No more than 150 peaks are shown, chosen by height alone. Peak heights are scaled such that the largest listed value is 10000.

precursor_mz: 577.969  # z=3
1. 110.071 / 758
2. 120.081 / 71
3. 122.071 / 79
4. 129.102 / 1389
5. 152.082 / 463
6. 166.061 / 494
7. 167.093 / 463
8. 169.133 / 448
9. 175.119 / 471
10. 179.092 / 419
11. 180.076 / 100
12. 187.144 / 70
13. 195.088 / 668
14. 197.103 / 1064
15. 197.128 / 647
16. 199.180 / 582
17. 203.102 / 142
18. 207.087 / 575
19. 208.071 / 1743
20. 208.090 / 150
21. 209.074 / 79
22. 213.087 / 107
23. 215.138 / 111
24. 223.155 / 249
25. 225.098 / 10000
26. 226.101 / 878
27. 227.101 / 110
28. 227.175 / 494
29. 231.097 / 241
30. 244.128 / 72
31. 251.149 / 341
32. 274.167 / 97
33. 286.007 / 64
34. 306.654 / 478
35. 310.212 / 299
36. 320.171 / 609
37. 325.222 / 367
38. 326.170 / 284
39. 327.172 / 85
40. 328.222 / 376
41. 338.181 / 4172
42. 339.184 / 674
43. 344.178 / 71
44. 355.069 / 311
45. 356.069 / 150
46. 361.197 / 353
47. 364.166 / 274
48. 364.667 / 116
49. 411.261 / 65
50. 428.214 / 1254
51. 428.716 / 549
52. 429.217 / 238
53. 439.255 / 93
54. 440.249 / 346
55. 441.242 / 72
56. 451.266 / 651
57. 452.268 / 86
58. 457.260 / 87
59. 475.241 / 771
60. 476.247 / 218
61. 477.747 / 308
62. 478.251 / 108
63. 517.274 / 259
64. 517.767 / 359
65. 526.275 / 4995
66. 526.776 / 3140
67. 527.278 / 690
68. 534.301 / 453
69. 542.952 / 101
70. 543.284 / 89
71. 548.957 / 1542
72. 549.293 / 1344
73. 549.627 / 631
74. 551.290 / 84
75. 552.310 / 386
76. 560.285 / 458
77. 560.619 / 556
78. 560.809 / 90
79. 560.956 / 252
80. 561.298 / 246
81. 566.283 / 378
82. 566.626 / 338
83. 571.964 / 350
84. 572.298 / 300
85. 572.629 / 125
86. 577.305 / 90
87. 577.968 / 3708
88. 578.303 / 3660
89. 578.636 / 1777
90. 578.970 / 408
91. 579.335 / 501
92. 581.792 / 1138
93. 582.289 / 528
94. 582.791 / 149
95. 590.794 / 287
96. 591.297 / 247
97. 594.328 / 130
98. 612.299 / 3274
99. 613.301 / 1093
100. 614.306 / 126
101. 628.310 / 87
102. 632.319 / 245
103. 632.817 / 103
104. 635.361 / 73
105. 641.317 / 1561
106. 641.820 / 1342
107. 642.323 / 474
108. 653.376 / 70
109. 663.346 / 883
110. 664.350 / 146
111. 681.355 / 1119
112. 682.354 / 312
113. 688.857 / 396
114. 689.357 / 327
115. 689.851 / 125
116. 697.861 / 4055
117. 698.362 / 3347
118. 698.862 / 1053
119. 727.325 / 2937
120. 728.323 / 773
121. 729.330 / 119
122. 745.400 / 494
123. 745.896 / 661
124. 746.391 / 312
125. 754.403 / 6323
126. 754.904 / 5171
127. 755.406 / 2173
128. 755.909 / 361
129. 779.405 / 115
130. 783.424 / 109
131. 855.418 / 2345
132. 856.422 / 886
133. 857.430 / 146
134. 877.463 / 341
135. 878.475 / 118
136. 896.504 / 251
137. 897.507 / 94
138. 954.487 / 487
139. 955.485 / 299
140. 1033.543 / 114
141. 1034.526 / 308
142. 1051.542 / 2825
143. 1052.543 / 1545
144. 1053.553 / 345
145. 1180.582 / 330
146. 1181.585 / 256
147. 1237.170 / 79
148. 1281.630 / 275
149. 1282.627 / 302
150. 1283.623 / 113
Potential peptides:
- SHLLTEPVKDHNWR - 0.99
PTMs: none; Chemical formula: C77H118N24O22; Protein match: Tripartite motif-containing protein 16 (TRIM16, O95361); Residues: 116-129; Observed mass: 1730.885 Da; Order taken from the database: none
Fragment ions:
225.098 b2
754.403 y12(2+)
754.904 y12(2+) M+1
526.275 y8(2+)
338.181 b3
697.861 y11(2+)
577.968 precursor(3+)
578.303 precursor(3+) M+1
698.362 y11(2+) M+1
612.299 y4
526.776 y8(2+) M+1
727.325 y5
1051.542 y8
855.418 y6
755.406 y12(2+) M+2
578.636 precursor(3+) M+2
641.317 y10(2+)
1052.543 y8 M+1
548.957 y13(3+)
549.293 y13(3+) M+1
641.820 y10(2+) M+1
428.214 y6(2+)
581.792 y9-H2O(2+)
681.355 b6
613.301 y4 M+1
197.103 a2
698.862 y11(2+) M+2
856.422 y6 M+1
663.346 b6-H2O
226.101 b2 M+1
728.323 y5 M+1
475.241 y3
110.071 immonium H
527.278 y8(2+) M+2
339.184 b3 M+1
745.896 y12-NH3(2+)
451.266 b4
197.128 internal PV
549.627 y13(3+) M+2
320.171 b3-H2O
199.180 internal LL-CO
207.087 b2-H2O
428.716 y6(2+) M+1
582.289 y9-H2O(2+) M+1
745.400 y12-H2O(2+)
227.175 internal LL
954.487 y7
306.654 y4(2+)
642.323 y10(2+) M+2
175.119 y1
534.301 b5-H2O
169.133 internal PV-CO
578.970 precursor(3+) M+3
688.857 y11-H2O(2+)
552.310 b5
328.222 internal LLT
325.222 internal PVK
755.909 y12(2+) M+3
361.197 y2
571.964 precursor-H2O(3+)
440.249 internal PVKD
1053.553 y8 M+2
251.149 internal HL
1180.582 y9
689.357 y11-H2O(2+) M+1
682.354 b6 M+1
477.747 y7(2+)
1282.627 y10 M+1
572.298 precursor-H2O(3+) M+1
310.212 internal LLT-H2O
955.485 y7 M+1
590.794 y9(2+)
326.170 internal EPV
1281.630 y10
364.166 y5(2+)
517.274 y8-H2O(2+)
1181.585 y9 M+1
223.155 internal HL-CO
591.297 y9(2+) M+1
632.319 y10-H2O(2+)
231.097 internal TE
429.217 y6(2+) M+2
476.247 y3 M+1
208.090 b2-H2O M+1
582.791 y9-H2O(2+) M+2
664.350 b6-H2O M+1
857.430 y6 M+2
203.102 internal TE-CO
614.306 y4 M+2
572.629 precursor-H2O(3+) M+2
729.330 y5 M+2
364.667 y5(2+) M+1
1283.623 y10 M+2
215.138 internal LT
227.101 internal EP
478.251 y7(2+) M+1
213.087 internal TE-H2O
632.817 y10-H2O(2+) M+1
577.305 internal PVKDH
452.268 b4 M+1
327.172 internal EPV M+1
244.128 internal KD
344.178 internal LTE
187.144 internal LT-CO

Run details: This one is from Homo sapiens. Fragmentation used: HCD.